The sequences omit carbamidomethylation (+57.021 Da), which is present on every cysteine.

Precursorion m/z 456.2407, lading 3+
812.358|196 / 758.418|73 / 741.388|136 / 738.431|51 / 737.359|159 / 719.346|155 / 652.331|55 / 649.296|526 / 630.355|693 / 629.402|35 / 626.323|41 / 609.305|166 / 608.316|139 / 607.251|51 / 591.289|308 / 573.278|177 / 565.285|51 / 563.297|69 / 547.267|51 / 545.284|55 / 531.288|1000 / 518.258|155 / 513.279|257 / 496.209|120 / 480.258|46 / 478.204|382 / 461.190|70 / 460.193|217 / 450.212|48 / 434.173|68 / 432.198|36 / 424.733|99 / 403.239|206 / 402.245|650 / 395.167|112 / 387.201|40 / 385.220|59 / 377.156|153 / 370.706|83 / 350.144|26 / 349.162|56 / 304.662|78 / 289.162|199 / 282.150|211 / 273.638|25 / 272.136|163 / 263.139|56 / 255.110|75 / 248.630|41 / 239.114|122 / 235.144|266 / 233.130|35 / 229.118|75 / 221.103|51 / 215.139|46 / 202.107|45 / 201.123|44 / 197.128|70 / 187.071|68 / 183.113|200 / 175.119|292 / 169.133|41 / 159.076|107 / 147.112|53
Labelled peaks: {"175.12": "y1", "197.13": "TL-H2O internal", "201.12": "VE-CO internal", "215.14": "TL internal", "221.10": "HT-H2O internal", "229.12": "VE internal", "239.11": "HT internal", "272.14": "y2-NH3", "289.16": "y2", "370.71": "y6-H2O++", "377.16": "b3-H2O", "385.22": "y3-NH3", "395.17": "b3", "402.25": "y3", "478.20": "b4-H2O", "480.26": "QHTL internal", "513.28": "y4-H2O", "531.29": "y4", "591.29": "b5-H2O", "609.31": "b5", "630.36": "y5", "719.35": "b6-H2O", "737.36": "b6", "741.39": "y6-NH3", "758.42": "y6"}
Candidates, best first: {"EQHTLQVELNR": "99%"}
Modified residues: none
Formula: C57H95N19O20
Precursor error: +0.1 ppm
Matched intensity: 58%
Cleavages seen: 7 of 10
Source protein: Formiminoglutamase (B9G79_10855, A0A1Z3N989)
Order taken from the database: E1-H3, T4-L5

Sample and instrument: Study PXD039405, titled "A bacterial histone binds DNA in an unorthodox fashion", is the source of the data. Experimental condition: organism: Bdellovibrio bacteriovorus; material: cells; extract: whole cell extract; method: Q Exactive, HCD, 120 min gradient. Proteins were proteolysed with trypsin. The technique used to fragment the peptides was HCD.